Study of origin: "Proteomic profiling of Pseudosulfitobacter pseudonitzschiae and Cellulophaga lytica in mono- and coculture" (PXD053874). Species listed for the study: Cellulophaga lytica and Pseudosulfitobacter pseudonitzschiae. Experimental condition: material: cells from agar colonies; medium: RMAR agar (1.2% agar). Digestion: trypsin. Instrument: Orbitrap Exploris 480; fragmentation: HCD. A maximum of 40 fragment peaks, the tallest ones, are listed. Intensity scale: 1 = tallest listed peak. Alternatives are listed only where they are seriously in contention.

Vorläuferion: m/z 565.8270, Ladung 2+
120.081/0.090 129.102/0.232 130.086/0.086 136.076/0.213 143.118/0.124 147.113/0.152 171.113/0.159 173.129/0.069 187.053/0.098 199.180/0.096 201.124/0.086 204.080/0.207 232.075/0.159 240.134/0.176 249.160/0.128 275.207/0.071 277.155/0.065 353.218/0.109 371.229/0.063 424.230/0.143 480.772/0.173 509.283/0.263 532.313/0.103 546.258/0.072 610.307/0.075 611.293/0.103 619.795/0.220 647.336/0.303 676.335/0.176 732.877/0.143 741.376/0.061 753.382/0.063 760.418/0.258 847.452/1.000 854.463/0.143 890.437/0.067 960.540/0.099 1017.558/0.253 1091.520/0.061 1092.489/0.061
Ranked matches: {"LGISIDEQKK": "confident"}
Mods: none; Error: +4.6 ppm; Explained intensity: 60%; Backbone bonds with an ion: 8 of 9; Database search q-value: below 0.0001; Taxon: Cellulophaga lytica; Observed mass: 1129.639 Da
Ion assignments:
- 129.10: y1-H2O+
- 130.09: y1-NH3+
- 143.12: a2+
- 147.11: y1+
- 171.11: b2+
- 173.13: int(IS-CO)
- 201.12: int(IS)
- 275.21: y2+
- 353.22: b4-H2O+
- 371.23: b4+
- 424.23: y7++
- 480.77: y8++
- 509.28: y9++
- 532.31: y4+
- 647.34: y5+
- 760.42: y6+
- 847.45: y7+
- 960.54: y8+
- 1017.56: y9+